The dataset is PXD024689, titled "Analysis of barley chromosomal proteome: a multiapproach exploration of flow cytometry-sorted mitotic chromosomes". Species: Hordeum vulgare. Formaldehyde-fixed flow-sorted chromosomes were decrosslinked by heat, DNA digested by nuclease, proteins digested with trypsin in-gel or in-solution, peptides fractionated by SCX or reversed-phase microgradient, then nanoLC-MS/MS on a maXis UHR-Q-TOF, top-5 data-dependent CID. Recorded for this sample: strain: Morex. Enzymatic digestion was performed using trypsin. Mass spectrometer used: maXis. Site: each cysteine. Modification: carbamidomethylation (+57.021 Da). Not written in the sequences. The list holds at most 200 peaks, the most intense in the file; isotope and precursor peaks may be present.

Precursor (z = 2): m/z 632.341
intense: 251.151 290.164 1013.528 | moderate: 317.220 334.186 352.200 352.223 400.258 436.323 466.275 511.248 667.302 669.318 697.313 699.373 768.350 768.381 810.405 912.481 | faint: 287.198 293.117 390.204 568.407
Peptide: HITGGVMGGHAVK, 0.90
Modified residues: none | Bond coverage: 5 of 12 | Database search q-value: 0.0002 | Residues the ladder does not order: H1-I2, G4-V6, M7-G9, A11-K13
Peak labels: 251.151 -> b2 | 317.220 -> y3 | 334.186 -> b3-H2O | 352.200 -> b3 | 699.373 -> y7 | 810.405 -> b9 | 912.481 -> y10 | 1013.528 -> y11